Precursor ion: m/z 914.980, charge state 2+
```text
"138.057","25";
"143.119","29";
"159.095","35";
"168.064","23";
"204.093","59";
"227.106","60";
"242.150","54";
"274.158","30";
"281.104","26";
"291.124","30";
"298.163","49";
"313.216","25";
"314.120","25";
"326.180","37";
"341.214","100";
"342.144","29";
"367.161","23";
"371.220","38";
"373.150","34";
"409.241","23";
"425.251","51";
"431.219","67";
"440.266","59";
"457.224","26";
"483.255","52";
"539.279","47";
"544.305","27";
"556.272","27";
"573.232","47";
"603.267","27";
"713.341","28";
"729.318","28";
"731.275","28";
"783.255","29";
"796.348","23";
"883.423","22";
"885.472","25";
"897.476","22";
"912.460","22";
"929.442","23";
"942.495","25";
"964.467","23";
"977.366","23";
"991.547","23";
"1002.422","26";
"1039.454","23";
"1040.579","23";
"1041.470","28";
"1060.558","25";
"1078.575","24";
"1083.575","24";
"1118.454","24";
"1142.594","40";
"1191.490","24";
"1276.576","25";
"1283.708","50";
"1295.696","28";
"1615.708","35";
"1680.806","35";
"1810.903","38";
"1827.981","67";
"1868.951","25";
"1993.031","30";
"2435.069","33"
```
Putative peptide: AVAVVKTSDANINWNNL
Confidence: about even
Neutral mass: 1827.945 Da
Marked peaks:
* 242.15 = b(3)+
* 341.21 = b(4)+
* 1283.71 = b(13)+
* 1680.81 = b(16)-NH3+
* 143.12 = a(2)+

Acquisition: The biological source of the sample is Homo sapiens. The sample: run type: fraction series; strain: IHW09052; material: HLA-homozygous B lymphoblastoid cells; medium: RPMI with 15% fetal bovine serum and sodium pyruvate; extract: HLA-DQ-bound peptides (SPVL3 antibody affinity eluate); fraction: RP-HPLC fraction 22. The peptides were measured without protease digestion. The spectra were recorded on TripleTOF 5600.